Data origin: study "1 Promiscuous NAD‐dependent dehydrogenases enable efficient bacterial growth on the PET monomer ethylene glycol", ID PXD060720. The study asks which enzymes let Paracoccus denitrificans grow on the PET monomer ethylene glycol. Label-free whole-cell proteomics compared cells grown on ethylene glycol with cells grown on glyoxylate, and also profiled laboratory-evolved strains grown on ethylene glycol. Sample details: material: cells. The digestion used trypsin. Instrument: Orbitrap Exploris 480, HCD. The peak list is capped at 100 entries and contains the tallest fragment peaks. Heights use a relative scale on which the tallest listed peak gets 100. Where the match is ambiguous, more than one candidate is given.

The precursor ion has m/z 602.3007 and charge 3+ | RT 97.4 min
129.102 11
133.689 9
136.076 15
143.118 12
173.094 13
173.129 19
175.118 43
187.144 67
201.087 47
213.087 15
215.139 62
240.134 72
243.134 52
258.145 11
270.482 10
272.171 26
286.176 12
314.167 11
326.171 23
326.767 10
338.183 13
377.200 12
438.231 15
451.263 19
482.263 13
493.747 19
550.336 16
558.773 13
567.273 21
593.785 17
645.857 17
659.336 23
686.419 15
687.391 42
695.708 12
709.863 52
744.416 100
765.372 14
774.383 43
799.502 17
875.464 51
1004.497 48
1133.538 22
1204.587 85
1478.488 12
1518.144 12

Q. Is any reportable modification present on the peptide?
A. None to report.

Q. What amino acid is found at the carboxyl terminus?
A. Arginine, i.e. R.

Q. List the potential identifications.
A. GSLETIAEEMGHVLYR
ID confidence: near certain, 99%

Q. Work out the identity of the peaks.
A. imm Y = 136.076, internal AE-CO = 173.094, y1 = 175.118, internal TI-CO = 187.144, internal AE = 201.087, internal TI = 215.139, b3-H2O = 240.134, internal LE = 243.134, b3 = 258.145, internal TIA = 286.176, y2 = 338.183, y7(2+) = 438.231, y3 = 451.263, y8-H2O(2+) = 493.747, y4 = 550.336, y9(2+) = 567.273, y10-H2O(2+) = 593.785, y11(2+) = 659.336, y5 = 687.391, y12(2+) = 709.863, y6 = 744.416, y13-H2O(2+) = 765.372, y13(2+) = 774.383, y7 = 875.464, y8 = 1004.497, y9 = 1133.538, y10 = 1204.587

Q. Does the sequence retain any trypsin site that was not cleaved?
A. No missed cleavages.

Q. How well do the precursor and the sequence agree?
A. The calculated m/z comes out at 602.3015, for an error of -1.3 ppm.